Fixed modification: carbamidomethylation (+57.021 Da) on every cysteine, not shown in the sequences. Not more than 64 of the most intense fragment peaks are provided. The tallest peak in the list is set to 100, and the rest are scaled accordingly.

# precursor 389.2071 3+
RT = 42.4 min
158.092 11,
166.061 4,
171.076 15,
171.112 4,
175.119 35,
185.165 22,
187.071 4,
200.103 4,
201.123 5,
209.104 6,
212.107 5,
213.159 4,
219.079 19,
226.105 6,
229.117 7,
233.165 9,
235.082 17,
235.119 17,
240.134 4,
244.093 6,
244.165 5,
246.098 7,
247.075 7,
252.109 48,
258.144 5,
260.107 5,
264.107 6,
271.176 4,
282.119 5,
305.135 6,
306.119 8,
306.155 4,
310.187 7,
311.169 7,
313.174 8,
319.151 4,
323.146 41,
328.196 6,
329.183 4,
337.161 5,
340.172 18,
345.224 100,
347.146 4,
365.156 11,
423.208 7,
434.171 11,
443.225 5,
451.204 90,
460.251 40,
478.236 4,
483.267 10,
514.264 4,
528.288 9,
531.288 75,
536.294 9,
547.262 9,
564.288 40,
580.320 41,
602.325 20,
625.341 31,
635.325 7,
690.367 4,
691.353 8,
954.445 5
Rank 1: NHAQLAADGIR (99%)
Modified residues: none
Molecular formula: C48H80N18O16
Precursor error: -0.4 ppm
Explained intensity: 65%
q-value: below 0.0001
Source protein: Coenzyme A biosynthesis bifunctional protein CoaBC (coaBC, Q5LWD4)
Taxon: Ruegeria pomeroyi
Neutral mass: 1164.599 Da
Order taken from the database: N1-H2, G9-I10
Assignments:
158.092 11 y1-17,
166.061 4 ?,
171.076 15 ?,
171.112 4 internal GI,
175.119 35 y1,
185.165 22 ?,
187.071 4 internal AD,
200.103 4 internal AQ,
201.123 5 ?,
209.104 6 internal HA,
212.107 5 ?,
213.159 4 ?,
219.079 19 ?,
226.105 6 b4^2,
229.117 7 ?,
233.165 9 ?,
235.082 17 b2-17,
235.119 17 ?,
240.134 4 ?,
244.093 6 internal ADG,
244.165 5 ?,
246.098 7 ?,
247.075 7 ?,
252.109 48 b2,
258.144 5 ?,
260.107 5 ?,
264.107 6 ?,
271.176 4 y2-17,
282.119 5 ?,
305.135 6 b3-18,
306.119 8 b3-17,
306.155 4 ?,
310.187 7 ?,
311.169 7 ?,
313.174 8 ?,
319.151 4 ?,
323.146 41 b3,
328.196 6 y3-17,
329.183 4 ?,
337.161 5 internal HAQ,
340.172 18 ?,
345.224 100 y3,
347.146 4 ?,
365.156 11 ?,
423.208 7 a4,
434.171 11 ?,
443.225 5 y4-17,
451.204 90 b4,
460.251 40 y4,
478.236 4 ?,
483.267 10 ?,
514.264 4 y5-17,
528.288 9 ?,
531.288 75 y5,
536.294 9 a5,
547.262 9 b5-17,
564.288 40 b5,
580.320 41 ?,
602.325 20 y6,
625.341 31 ?,
635.325 7 b6,
690.367 4 ?,
691.353 8 ?,
954.445 5 ?

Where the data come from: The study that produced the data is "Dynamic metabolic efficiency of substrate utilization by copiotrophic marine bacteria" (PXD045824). Species listed for the study: Alteromonas macleodii and Ruegeria pomeroyi DSS-3. Digest: trypsin. Source instrument: Orbitrap Fusion.